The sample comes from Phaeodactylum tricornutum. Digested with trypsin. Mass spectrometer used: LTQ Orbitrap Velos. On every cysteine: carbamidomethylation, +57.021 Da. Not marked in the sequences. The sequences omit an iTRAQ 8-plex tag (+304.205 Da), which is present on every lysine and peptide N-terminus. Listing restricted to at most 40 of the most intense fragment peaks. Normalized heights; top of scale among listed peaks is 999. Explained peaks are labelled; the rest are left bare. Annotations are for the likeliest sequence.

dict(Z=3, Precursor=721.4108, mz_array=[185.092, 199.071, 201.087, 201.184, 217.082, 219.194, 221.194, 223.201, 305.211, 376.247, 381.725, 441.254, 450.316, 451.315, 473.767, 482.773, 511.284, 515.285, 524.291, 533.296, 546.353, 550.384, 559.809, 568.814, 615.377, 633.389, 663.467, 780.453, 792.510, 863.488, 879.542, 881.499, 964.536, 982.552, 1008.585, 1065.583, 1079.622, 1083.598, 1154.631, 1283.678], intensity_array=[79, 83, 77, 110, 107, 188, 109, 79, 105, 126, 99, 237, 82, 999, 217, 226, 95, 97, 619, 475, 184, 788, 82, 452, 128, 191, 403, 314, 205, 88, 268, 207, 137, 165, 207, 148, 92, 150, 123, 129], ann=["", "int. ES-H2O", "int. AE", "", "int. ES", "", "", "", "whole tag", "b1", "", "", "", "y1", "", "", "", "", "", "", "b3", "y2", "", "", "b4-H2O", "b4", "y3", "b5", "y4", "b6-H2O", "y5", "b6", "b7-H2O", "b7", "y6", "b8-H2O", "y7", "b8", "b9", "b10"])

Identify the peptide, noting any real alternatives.
AGLSFTTTAESELVK (prob. 99%)

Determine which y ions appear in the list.
y1, y2, y3, y4, y5, y6 and y7.